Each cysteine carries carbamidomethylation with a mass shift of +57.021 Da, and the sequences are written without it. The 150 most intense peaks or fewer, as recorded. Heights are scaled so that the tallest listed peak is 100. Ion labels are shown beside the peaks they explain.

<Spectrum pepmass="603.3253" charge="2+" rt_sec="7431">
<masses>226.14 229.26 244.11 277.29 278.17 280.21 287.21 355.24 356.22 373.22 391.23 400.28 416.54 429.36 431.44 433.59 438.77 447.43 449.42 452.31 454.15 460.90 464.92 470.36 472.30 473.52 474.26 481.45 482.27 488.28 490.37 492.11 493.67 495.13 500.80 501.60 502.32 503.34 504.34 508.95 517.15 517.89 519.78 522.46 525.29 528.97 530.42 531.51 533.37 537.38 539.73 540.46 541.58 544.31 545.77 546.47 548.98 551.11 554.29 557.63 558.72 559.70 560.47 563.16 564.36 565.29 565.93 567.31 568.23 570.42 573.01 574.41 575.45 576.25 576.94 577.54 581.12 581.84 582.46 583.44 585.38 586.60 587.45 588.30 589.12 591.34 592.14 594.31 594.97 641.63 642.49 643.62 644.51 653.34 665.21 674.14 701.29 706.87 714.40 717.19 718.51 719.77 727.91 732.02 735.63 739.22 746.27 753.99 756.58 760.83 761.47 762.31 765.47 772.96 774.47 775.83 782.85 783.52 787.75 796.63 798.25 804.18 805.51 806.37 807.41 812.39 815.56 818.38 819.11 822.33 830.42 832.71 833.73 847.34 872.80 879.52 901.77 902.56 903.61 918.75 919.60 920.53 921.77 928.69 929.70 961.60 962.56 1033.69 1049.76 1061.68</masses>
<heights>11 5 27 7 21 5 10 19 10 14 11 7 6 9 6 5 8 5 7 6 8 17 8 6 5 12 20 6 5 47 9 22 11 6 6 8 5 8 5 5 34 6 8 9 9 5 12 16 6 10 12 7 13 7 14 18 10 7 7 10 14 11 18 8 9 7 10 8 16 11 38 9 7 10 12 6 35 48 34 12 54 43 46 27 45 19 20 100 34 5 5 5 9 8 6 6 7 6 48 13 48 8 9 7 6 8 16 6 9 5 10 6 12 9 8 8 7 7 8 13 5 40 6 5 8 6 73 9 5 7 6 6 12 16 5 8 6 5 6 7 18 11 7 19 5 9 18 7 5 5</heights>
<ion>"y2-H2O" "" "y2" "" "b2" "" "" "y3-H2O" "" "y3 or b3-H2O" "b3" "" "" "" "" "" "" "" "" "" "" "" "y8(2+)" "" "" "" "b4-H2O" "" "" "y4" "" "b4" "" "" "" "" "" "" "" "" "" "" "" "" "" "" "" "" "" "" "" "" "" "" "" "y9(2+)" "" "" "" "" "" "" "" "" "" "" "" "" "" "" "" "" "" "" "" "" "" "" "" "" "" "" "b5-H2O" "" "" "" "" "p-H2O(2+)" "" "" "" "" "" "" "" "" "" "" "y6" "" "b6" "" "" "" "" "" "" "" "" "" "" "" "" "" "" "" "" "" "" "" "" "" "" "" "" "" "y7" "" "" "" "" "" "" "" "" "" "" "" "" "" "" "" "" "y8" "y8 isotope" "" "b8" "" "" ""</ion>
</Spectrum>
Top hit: [+43.0058]-AYITLLDEPK
Confidence: 85%
Modifications: carbamylation on the N-terminus
Molecular formula: C55H88N12O18
Precursor mass error: +1.7 ppm
Intensity explained: 28%
Bonds covered: 6 of 9
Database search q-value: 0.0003
From protein: Tryptophan--tRNA ligase (trpS, P21656)
Residues: 203-212
Neutral mass: 1204.636 Da
Residues whose order the peaks leave open: D7-E8, P9-K10

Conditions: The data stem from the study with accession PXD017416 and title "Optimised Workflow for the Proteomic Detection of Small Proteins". In terms of species, the sample is from Bacillus subtilis subsp. subtilis str. 168. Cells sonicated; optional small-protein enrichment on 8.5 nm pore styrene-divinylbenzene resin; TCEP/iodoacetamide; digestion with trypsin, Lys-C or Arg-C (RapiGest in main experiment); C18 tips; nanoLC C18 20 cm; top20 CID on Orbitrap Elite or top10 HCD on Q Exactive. The sample: strain: 168 trp+; material: cells; extract: Lys-C digest; method: LTQ Orbitrap Elite, CID. Digestion protease: trypsin. MS/MS fragmentation: CID. Fragment tolerance: 0.5 m/z.